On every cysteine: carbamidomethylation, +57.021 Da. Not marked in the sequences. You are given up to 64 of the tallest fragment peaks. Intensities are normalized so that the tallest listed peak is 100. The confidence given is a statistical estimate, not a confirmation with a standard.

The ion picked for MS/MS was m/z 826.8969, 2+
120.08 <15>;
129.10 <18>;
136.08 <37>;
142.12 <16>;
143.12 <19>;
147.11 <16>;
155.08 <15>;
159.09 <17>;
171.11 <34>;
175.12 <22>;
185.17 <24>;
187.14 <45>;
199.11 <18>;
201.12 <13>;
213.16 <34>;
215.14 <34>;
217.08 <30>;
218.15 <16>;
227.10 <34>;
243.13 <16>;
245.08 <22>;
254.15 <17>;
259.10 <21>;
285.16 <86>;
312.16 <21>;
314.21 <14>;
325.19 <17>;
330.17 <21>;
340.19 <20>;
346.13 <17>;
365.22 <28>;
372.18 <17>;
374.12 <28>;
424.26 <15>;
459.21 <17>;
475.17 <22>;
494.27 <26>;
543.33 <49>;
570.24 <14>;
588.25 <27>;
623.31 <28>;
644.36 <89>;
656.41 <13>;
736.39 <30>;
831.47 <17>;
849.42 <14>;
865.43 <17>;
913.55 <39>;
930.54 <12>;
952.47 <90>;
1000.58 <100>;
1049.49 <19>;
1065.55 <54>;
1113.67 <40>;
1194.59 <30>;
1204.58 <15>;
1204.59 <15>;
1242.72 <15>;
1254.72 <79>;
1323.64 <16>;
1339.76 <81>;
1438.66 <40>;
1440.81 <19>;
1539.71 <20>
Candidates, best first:
1. ITDEELSEIEEFAK (0.99)
PTMs: none | Molecular formula: C72H113N15O29 | Explained intensity: 39% | Cleavages seen: 13 of 13 | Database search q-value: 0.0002 | Species: Streptomyces rimosus | Observed mass: 1651.779 Da | Order taken from the database: none
Fragment annotation:
  147.11 y1
  218.15 y2
  365.22 y3
  494.27 y4
  623.31 y5
  736.39 y6
  865.43 y7
  952.47 y8
  1065.55 y9
  1194.59 y10
  1323.64 y11
  1438.66 y12
  1539.71 y13
  215.14 b2
  330.17 b3
  459.21 b4
  588.25 b5
  129.10 y1-H2O
  201.12 y2-NH3
  312.16 b3-H2O
  570.24 b5-H2O
  187.14 a2
  346.13 TDE internal
  372.18 EEL internal
  374.12 DEE internal
  475.17 TDEE internal
  120.08 imm F

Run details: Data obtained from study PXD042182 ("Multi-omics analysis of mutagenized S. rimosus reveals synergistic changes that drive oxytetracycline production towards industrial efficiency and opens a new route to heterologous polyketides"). Origin (species): Streptomyces rimosus subsp. rimosus. Sample conditions: material: cells. Enzyme used for proteolysis: trypsin. Run on Q Exactive HF. These are deconvoluted peaks, so an ion of higher charge, the precursor included, can appear at its 1+ m/z.